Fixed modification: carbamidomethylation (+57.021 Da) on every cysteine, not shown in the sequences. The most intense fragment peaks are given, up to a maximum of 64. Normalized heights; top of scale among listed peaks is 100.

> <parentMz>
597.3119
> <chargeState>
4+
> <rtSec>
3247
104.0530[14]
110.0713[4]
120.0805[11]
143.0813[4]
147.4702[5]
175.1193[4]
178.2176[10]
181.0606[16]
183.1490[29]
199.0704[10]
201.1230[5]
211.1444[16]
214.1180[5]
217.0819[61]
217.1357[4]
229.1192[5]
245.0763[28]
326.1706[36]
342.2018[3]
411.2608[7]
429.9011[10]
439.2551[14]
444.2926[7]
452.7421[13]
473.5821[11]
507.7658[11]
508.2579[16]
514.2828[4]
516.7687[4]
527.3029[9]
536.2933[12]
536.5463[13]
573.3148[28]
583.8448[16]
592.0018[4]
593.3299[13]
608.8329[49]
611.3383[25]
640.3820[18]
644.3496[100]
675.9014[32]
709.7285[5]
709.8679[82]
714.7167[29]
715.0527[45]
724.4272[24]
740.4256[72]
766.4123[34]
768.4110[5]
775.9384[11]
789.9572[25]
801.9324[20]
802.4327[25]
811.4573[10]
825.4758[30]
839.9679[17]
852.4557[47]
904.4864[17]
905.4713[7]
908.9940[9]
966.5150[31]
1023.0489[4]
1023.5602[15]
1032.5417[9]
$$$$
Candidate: DEPLDITALMAAIQHGHEAVVR - 99%
Monoisotopic mass: 2385.2111 Da | Explained intensity: 67% | Backbone bonds with an ion: 14 of 21 | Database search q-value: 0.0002 | Order not fixed by the main ion series: D1-E2, A12-I13, H15-E18, A19-V21
Peak assignments:
644.3496  y12²⁺
709.8679  y13²⁺
217.0819  a2
608.8329  y11²⁺
852.4557  y16²⁺
715.0527  y20³⁺ M+1
326.1706  int(PLD)
766.4123  y14²⁺
966.5150  y18²⁺
714.7167  y20³⁺
183.1490  int(PL-CO)
245.0763  b2
611.3383  int(PLDITA)
802.4327  y15²⁺ M+1
801.9324  y15²⁺
904.4864  y8
211.1444  int(PL)
508.2579  y9-NH3²⁺
104.0530  imm(M)
439.2551  int(PLDI)
452.7421  y8²⁺
536.5463  y20⁴⁺ M+1
536.2933  y20⁴⁺
507.7658  y9-H2O²⁺
473.5821  y13³⁺
429.9011  y12³⁺
1032.5417  y9
908.9940  y17²⁺
444.2926  y4
229.1192  int(LD)
201.1230  int(LD-CO)
1023.0489  y19²⁺
143.0813  int(AA)
516.7687  y9²⁺
175.1193  y1
110.0713  imm(H)
342.2018  int(LDI)

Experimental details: Recorded for this sample: run type: standard; material: synthetic tryptic peptide pool. The measurements used Orbitrap Fusion ETD as the mass spectrometer and HCD for fragmentation. No biological sample was used; the peptides were synthesised.